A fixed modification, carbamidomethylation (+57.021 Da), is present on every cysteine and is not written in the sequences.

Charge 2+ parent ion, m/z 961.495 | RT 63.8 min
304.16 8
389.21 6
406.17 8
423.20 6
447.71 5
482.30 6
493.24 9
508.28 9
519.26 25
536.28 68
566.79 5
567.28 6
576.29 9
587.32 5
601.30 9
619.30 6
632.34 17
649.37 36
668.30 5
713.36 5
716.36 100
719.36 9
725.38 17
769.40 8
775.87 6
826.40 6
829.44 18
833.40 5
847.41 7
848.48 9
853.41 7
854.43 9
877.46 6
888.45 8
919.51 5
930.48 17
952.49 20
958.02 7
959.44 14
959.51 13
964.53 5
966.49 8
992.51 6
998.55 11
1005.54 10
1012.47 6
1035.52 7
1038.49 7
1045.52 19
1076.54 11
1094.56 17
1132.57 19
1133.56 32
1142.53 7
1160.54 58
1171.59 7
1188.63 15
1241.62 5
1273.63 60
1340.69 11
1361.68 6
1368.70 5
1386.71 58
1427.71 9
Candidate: [Delta:H(2)C(2)]-QGPNILLDDTLPTEVDR 0.90
Share of listed intensity explained: 60% | Cleavages seen: 10 of 16 | Residues whose order the peaks leave open: Q1-N4, T13-E14, V15-R17
Fragment matches: 389.21 -> y3 | 406.17 -> b4-NH3 | 423.20 -> b4 | 519.26 -> b5-NH3 | 536.28 -> b5 | 619.30 -> y5 | 632.34 -> b6-NH3 | 649.37 -> b6 | 716.36 -> y6 | 829.44 -> y7 | 930.48 -> y8 | 952.49 -> parent-H2O++ | 992.51 -> b9 | 1045.52 -> y9 | 1076.54 -> b10-NH3 | 1142.53 -> y10-H2O | 1160.54 -> y10 | 1188.63 -> b11-H2O | 1273.63 -> y11 | 1368.70 -> y12-H2O | 1386.71 -> y12

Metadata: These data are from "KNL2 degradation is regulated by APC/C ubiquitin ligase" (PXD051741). The biological source of the sample is Arabidopsis thaliana. Recorded for this sample: extract: IgG bead affinity purification, in-gel tryptic digest. Digestion enzyme: trypsin. Which instrument? maXis.